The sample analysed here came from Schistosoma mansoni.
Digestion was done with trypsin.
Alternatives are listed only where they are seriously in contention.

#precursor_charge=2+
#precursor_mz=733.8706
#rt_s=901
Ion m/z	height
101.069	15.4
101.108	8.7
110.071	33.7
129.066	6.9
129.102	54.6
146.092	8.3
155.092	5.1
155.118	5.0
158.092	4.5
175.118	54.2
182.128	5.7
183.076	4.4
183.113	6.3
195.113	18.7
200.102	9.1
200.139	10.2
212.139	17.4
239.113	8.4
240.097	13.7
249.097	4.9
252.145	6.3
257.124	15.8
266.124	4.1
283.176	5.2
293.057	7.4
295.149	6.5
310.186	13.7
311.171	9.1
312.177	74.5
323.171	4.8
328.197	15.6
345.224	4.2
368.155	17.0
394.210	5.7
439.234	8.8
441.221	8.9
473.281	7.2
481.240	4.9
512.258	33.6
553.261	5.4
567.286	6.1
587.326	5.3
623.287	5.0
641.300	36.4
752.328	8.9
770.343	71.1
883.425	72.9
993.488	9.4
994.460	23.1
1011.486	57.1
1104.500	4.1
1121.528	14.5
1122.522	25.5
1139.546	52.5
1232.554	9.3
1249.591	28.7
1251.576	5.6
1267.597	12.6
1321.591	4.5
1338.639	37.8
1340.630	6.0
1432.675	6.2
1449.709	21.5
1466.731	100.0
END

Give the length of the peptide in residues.
Its length is 12 residues.

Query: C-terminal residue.
Arginine (R).

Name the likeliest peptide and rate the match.
KAQQQIEEAEHR, 99%

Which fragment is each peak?
175.118 y1
312.177 y2
441.221 y3
512.258 y4
641.300 y5
770.343 y6
883.425 y7
1011.486 y8
1139.546 y9
1267.597 y10
1338.639 y11
200.139 b2
328.197 b3
158.092 y1-NH3
295.149 y2-NH3
623.287 y5-H2O
752.328 y6-H2O
994.460 y8-NH3
1121.528 y9-H2O
1122.522 y9-NH3
1249.591 y10-H2O
182.128 b2-H2O
183.113 b2-NH3
310.186 b3-H2O
311.171 b3-NH3
439.234 b4-NH3
567.286 b5-NH3
101.108 a1
1466.731 precursor
200.102 int(AQ)
257.124 int(QQ)
110.071 immonium H

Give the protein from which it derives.
Paramyosin (P06198), residues 815 to 826; the same sequence is also encoded elsewhere (other genes: 1).